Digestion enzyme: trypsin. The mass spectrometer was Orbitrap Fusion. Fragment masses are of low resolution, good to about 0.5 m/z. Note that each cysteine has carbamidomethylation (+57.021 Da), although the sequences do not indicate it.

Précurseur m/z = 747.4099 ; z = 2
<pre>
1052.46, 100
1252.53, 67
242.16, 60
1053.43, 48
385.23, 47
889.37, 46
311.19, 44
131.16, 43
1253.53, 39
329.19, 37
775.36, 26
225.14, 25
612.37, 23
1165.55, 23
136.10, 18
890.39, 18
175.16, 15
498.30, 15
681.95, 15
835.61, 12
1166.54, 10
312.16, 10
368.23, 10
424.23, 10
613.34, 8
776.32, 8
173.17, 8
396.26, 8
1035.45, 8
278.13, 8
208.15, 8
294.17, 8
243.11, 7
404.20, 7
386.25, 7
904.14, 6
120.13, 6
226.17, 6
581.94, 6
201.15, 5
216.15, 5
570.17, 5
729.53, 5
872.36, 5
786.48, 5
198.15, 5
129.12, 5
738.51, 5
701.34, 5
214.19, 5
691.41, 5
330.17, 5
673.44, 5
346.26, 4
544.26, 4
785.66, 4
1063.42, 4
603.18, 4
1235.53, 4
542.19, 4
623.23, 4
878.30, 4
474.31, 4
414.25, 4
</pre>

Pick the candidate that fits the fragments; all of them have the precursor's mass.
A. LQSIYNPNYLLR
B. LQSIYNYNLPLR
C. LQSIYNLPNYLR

B fits best. Ion types: b and y; matched: 8 for A, 11 for B and 8 for C.

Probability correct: 0.99
Fragment ions: y8 (1052.46) | y10 (1252.53) | b2 (242.16) | y8 M+1 (1053.43) | y3 (385.23) | y7 (889.37) | b3-H2O (311.19) | y10 M+1 (1253.53) | b3 (329.19) | y6 (775.36) | b2-NH3 (225.14) | y5 (612.37) | y9 (1165.55) | Y immonium (136.10) | y7 M+1 (890.39) | y1 (175.16) | y4 (498.30) | y11-H2O^2 (681.95) | y9 M+1 (1166.54) | y3-NH3 (368.23) | b4-H2O (424.23) | y5 M+1 (613.34) | y6 M+1 (776.32) | y8-NH3 (1035.45) | y3 M+1 (386.25) | y7-NH3 (872.36) | precursor-H2O^2 (738.51) | b6-H2O (701.34) | a2 (214.19) | y10-NH3 (1235.53) | a4 (414.25)